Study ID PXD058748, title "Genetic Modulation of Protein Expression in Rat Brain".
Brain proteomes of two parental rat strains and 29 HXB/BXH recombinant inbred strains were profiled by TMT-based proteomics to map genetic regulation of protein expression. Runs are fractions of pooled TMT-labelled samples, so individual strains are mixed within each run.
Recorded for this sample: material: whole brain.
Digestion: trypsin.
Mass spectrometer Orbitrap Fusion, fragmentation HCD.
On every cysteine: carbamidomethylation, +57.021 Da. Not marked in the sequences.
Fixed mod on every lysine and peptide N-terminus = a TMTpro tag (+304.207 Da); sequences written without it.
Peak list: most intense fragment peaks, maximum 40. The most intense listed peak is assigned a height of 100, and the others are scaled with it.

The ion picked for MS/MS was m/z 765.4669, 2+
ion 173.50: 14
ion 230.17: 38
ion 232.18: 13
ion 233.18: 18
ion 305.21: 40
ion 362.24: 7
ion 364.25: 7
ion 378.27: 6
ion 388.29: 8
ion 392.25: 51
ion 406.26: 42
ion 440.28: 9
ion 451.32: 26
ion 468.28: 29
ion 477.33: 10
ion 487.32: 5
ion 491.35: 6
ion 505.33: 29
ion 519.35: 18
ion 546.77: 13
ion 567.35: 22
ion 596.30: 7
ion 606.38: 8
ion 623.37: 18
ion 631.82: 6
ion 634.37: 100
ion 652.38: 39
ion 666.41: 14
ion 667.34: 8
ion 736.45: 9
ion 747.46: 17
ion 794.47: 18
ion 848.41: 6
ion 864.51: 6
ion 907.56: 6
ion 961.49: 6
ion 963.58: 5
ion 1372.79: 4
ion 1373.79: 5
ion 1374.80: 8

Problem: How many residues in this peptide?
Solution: It has 8 residues.

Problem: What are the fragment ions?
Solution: 305.21 tag ion; 440.28 a1; 451.32 y1; 468.28 b1; 567.35 b2; 623.37 y3; 666.41 b3; 736.45 y4; 794.47 b4; 864.51 y5; 907.56 b5; 963.58 y6

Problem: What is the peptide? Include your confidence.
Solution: YVVQIGDK (highly likely)